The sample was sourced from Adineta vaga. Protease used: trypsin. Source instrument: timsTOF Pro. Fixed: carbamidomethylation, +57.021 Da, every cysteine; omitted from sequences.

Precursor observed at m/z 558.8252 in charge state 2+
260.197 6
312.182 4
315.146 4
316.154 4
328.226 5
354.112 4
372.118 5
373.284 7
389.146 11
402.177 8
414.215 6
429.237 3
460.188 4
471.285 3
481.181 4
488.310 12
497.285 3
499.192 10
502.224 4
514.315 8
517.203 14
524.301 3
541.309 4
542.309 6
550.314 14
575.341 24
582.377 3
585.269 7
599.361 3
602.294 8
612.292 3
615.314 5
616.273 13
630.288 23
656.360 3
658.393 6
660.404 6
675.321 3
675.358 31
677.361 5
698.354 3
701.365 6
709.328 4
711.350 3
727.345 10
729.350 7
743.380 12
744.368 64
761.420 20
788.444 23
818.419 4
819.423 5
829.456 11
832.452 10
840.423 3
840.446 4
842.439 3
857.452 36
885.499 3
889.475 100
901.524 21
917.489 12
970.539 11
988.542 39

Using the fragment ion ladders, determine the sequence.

The uncharged mass of the precursor at m/z 558.8252 (2+) is 1115.636 Da.

The y series goes from the C-terminus, and its starting value is water plus a proton (19.018):
y2 260.197: +241.179 = a mass that would fit K + L/I
y3 373.284: +113.087 = L/I
y4 488.310: +115.026 = D
y5 575.341: +87.031 = S
y6 761.420: +186.079 = W
y7 832.452: +71.032 = A
y8 889.475: +57.023 = G
y9 988.542: +99.067 = V
Beyond the last y ion, up to the whole peptide (MH+): 128.10 = K

For the b series, read from the N-terminus and start from a proton (1.007):
b? 542.309: +541.302 = a stretch of undetermined residues
b? 744.368: +202.059 = a mass that would fit A + M, or D + S
b? 857.452: +113.084 = L/I
b? 970.539: +113.087 = L/I
Taking water and the last b ion from MH+ leaves 128.09 = K

Peptide matched to the spectrum: KVGAWSDILK, computed mass 1115.634 Da. Note that the steps do not separate L from I.

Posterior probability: 0.99
Fragment matches: y2 260.197 | int. GAW 315.146 | y3 373.284 | int. WSD 389.146 | int. GAWS 402.177 | int. VGAW 414.215 | int. SDIL 429.237 | y4-NH3 471.285 | y4 488.310 | a5 514.315 | b5-H2O 524.301 | b5 542.309 | prec-NH3²⁺ 550.314 | y5 575.341 | b7-NH3 727.345 | b7 744.368 | y6 761.420 | a8 829.456 | y7 832.452 | b8-NH3 840.423 | b8 857.452 | y8 889.475 | b9 970.539 | y9 988.542